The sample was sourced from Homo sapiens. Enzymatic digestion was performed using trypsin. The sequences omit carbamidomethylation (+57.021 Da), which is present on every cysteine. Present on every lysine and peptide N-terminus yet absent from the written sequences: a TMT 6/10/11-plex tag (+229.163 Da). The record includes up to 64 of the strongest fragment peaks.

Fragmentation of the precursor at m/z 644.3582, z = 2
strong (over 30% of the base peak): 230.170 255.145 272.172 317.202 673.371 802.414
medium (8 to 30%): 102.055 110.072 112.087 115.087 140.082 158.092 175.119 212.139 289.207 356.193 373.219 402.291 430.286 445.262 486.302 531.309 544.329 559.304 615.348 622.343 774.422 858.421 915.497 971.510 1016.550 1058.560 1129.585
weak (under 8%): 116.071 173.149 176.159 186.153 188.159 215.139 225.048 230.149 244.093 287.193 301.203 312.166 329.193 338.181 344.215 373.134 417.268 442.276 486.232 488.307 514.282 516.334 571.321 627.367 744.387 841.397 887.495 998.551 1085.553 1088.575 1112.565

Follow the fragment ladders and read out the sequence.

For the precursor at m/z 644.3582 in charge state 2+, the neutral mass is 1286.702 Da.

y series, C-terminal residue first, counted from water plus a proton (19.018):
y1 175.119: +156.101 = R
y2 272.172: +97.053 = P
y3 373.219: +101.047 = T
y4 486.302: +113.083 = L/I
y5 615.348: +129.046 = E
y6 744.387: +129.039 = E
y8 971.510: +227.123 = a gap that could be A + R, or L/I + N, or Q + V
Whole peptide (MH+) minus the last y ion: 316.20 = S with the terminal +229.16

b series, N-terminal end first, starting from the mass of a proton (1.007):
b1 317.202: +316.195 = S with the terminal +229.16
b2 430.286: +113.084 = L/I
b3 544.329: +114.043 = N
b4 673.371: +129.042 = E
b5 802.414: +129.043 = E
b6 915.497: +113.083 = L/I
b7 1016.550: +101.053 = T
Mass difference, last b ion to MH+ minus H2O: 253.15 = a gap that could be P + R

SINEEITPR, calculated mass 1286.703 Da, is the peptide that was matched. The mass differences alone cannot distinguish L from I.

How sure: 0.99
Matched peaks: imm(E) at 102.055; imm(R-NH3) at 112.087; y(1)-NH3 at 158.092; y(1) at 175.119; IT internal at 215.139; whole tag at 230.170; NE internal at 244.093; y(2)-NH3 at 255.145; y(2) at 272.172; a(1) at 289.207; b(1) at 317.202; y(3)-NH3 at 356.193; NEE internal at 373.134; y(3) at 373.219; a(2) at 402.291; b(2) at 430.286; y(4) at 486.302; a(3) at 516.334; b(3) at 544.329; y(5) at 615.348; b(4) at 673.371; y(6) at 744.387; a(5) at 774.422; b(5) at 802.414; y(7)-NH3 at 841.397; b(6) at 915.497; y(8) at 971.510; b(7) at 1016.550